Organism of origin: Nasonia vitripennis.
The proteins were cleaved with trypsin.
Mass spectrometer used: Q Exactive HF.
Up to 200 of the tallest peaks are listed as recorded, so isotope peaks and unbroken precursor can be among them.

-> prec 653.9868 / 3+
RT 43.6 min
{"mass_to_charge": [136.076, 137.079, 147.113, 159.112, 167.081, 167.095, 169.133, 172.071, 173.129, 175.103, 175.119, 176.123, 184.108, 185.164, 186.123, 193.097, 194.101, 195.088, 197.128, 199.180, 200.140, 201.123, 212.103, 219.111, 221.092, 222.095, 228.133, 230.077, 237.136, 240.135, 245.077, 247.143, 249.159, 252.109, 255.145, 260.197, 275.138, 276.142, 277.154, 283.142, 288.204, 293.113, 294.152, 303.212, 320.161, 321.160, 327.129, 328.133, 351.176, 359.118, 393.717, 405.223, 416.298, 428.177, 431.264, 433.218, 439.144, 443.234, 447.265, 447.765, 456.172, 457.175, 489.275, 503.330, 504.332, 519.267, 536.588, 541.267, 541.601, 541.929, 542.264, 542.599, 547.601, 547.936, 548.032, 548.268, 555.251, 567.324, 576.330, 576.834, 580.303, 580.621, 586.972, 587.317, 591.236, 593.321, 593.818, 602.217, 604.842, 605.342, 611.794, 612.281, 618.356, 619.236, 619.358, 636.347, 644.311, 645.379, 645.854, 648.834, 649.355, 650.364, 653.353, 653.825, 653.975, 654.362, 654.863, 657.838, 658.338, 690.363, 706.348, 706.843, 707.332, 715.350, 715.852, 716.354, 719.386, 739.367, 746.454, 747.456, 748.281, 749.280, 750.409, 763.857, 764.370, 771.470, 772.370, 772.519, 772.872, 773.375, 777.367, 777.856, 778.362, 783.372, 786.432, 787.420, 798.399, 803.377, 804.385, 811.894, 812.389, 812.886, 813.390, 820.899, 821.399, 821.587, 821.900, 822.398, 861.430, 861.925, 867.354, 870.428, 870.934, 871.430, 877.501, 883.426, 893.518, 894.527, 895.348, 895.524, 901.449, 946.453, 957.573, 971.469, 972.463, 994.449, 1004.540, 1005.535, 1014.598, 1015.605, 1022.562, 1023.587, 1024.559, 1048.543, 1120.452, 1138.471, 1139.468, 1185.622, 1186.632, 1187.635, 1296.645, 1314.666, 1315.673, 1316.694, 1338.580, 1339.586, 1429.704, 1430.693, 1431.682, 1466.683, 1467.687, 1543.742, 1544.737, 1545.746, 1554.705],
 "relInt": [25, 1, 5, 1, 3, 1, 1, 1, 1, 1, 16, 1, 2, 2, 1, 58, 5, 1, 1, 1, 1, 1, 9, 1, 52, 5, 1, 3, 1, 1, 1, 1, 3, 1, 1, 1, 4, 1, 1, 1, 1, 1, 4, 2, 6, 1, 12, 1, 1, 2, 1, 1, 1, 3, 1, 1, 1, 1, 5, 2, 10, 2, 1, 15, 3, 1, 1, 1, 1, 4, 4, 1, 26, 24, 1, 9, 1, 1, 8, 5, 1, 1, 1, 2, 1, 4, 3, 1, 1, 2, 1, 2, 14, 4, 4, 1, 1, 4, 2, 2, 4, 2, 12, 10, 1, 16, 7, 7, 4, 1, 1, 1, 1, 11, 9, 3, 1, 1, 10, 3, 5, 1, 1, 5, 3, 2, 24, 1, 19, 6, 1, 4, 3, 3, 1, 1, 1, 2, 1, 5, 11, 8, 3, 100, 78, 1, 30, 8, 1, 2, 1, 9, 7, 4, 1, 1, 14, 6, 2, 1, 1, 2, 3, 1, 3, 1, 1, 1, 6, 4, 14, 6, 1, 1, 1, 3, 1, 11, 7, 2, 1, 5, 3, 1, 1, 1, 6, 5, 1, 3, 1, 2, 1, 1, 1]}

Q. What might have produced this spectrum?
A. GYVPNDEYEFKDSLKR (firm, 99%)

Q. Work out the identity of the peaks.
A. y1 at 175.119, y2 at 303.212, y3 at 416.298, y4 at 503.330, y5 at 618.356, y6 at 746.454, y7 at 893.518, y7^2+ at 447.265, y8 at 1022.562, y9 at 1185.622, y9^2+ at 593.321, y10 at 1314.666, y10^2+ at 657.838, y11 at 1429.704, y11^2+ at 715.350, y12 at 1543.742, y12^2+ at 772.370, y13^2+ at 820.899, y13^3+ at 547.601, y14^2+ at 870.428, y14^3+ at 580.621, b2 at 221.092, b3 at 320.161, y3-NH3^2+ at 200.140, y8-H2O at 1004.540, y10-H2O at 1296.645, y10-H2O^2+ at 648.834, y11-H2O^2+ at 706.348, y12-NH3^2+ at 763.857, y13-H2O^2+ at 811.894, y13-NH3^2+ at 812.389, y14-H2O^2+ at 861.430, y14-NH3^2+ at 861.925, a2 at 193.097, internal-VP-CO at 169.133, internal-SL-CO at 173.129, internal-PN-CO at 184.108, internal-VP at 197.128, internal-SL at 201.123, internal-PN at 212.103, internal-ND at 230.077, internal-DE at 245.077, internal-EY at 293.113, internal-PND at 327.129, internal-NDE at 359.118, internal-PNDE at 456.172, internal-PNDEY at 619.236, internal-PNDEYE at 748.281, immonium Y at 136.076, immonium Y iso1 at 137.079, y1 iso1 at 176.123, a2 iso1 at 194.101, b2 iso1 at 222.095, internal-PND iso1 at 328.133, y7^2+ iso1 at 447.765, internal-PNDE iso1 at 457.175, y4 iso1 at 504.332, y13^3+ iso1 at 547.936, y13^3+ iso2 at 548.268, y9^2+ iso1 at 593.818, y5 iso1 at 619.358, y10^2+ iso1 at 658.338, y11^2+ iso1 at 715.852, y11^2+ iso2 at 716.354, y6 iso1 at 747.456, internal-PNDEYE iso1 at 749.280, y12^2+ iso1 at 772.872, y12^2+ iso2 at 773.375, y13-NH3^2+ iso1 at 812.886, y13-NH3^2+ iso2 at 813.390, y13^2+ iso1 at 821.399, y13^2+ iso2 at 821.900, y13^2+ iso3 at 822.398, y14^2+ iso1 at 870.934, y14^2+ iso2 at 871.430, y7 iso1 at 894.527, y7 iso2 at 895.524, y8-H2O iso1 at 1005.535, y9 iso1 at 1186.632, y9 iso2 at 1187.635, y10 iso1 at 1315.673, y12 iso1 at 1544.737, y12 iso2 at 1545.746